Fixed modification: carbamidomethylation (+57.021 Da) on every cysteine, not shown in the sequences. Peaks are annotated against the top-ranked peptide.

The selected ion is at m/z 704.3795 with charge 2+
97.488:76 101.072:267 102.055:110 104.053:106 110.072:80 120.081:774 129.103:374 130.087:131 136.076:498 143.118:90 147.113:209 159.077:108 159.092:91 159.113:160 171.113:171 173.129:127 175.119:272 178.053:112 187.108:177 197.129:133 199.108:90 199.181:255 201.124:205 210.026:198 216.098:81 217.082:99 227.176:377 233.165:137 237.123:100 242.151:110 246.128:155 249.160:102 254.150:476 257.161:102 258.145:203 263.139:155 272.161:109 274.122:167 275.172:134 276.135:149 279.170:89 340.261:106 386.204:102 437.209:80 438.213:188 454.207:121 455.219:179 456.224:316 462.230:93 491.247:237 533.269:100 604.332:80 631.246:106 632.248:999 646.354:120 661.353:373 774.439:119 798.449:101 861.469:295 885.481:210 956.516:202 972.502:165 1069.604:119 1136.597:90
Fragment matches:
y1 +K 147.113
y2 +Q 275.172
y4 +SE 491.247
y5 +L 604.332
y6 +G 661.353
y7 +I 774.439
y8 +S 861.469
y10 +FQ 1136.597
b2 +AS 159.077
b3 +L 272.161
y1-H2O 129.103
y1-NH3 130.087
y2-H2O 257.161
y2-NH3 258.145
y3-H2O 386.204
y9-NH3 972.502
b3-H2O 254.150
Imm-Q 101.072
Imm-E 102.055
Imm-F 120.081
Call: ASLFQSIGLSEQK
Certainty: secure
Mods: none | Theoretical neutral mass: 1406.7405 Da | Error: +2.8 ppm | Share of listed intensity explained: 37% | Bond coverage: 9 of 12 | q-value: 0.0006 | Observed mass: 1406.744 Da

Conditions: Enzymatic digestion was performed using trypsin. For these measurements the instrument was Q Exactive and fragmentation was done by HCD.